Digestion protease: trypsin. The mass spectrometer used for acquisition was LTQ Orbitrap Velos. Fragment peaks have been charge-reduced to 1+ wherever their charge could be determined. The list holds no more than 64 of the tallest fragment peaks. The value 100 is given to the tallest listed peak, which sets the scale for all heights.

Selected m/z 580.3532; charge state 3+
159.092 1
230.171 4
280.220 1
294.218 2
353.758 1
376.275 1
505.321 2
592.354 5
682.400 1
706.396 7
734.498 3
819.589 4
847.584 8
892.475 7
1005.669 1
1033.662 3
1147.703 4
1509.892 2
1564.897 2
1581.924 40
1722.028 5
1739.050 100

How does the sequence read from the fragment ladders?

Precursor at m/z 580.3532 and 3+, hence neutral mass 1738.038 Da.

For the y series, read from the C-terminus and start from water plus a proton (19.018):
y1 376.275: +357.257 = K(+229.16)
y2 505.321: +129.046 = E
y3 592.354: +87.033 = S
y4 706.396: +114.042 = N
y5 892.475: +186.079 = W
Spacing between the final y ion and MH+: 846.57 = an unread stretch

b series, N-terminal residue first, counted from a proton (1.007):
b2 734.498: +733.491 = possibly F + K(+229.16), after taking off the terminal +229.16 (order not shown)
b3 847.584: +113.086 = L/I
b4 1033.662: +186.078 = W
b5 1147.703: +114.041 = N
Remainder from the last b ion to MH+ minus water: 573.33 = an unread stretch

Partial sequence: [733.491 Da]LWNSEK(+229.16). I and L are not distinguished.

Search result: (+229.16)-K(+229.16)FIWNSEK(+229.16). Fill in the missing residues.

(+229.16)-K(+229.16)F accounts for the 733.491 gap (calc. 733.489).
Whole peptide: calculated 1738.039 Da, measured 1738.038.

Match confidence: confident, 99%
Matched peaks: y1 = 376.28, y2 = 505.32, y3 = 592.35, y4 = 706.40, y5 = 892.48, b1++ = 294.22, b2 = 734.50, b3 = 847.58, b4 = 1033.66, b5 = 1147.70, b7++ = 682.40, a3 = 819.59, a4 = 1005.67, precursor = 1739.05, immonium W = 159.09, tag ion = 230.17